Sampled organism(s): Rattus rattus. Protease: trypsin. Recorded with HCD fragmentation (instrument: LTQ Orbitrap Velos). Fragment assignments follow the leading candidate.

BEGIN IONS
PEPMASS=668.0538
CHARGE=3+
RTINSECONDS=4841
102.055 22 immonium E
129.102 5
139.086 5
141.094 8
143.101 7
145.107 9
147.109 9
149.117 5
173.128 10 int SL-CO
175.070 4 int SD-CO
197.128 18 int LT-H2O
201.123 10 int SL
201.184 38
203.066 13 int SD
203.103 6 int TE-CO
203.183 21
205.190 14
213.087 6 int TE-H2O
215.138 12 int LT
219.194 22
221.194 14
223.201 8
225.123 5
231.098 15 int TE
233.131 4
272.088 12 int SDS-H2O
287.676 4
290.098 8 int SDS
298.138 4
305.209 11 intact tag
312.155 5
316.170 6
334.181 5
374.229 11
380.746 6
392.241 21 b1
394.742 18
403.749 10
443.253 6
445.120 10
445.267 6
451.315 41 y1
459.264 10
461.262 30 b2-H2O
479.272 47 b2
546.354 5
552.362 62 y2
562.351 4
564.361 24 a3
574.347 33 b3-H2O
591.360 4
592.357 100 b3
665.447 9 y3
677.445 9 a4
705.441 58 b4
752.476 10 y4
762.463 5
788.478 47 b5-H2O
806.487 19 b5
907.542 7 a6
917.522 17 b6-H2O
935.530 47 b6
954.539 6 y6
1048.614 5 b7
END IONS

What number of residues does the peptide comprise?
Its length is 13 residues.

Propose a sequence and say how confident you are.
1) (itraq8)-SSLLTELSDSLTK(itraq8), probability 99%

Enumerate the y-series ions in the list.
y1, y2, y3, y4 and y6.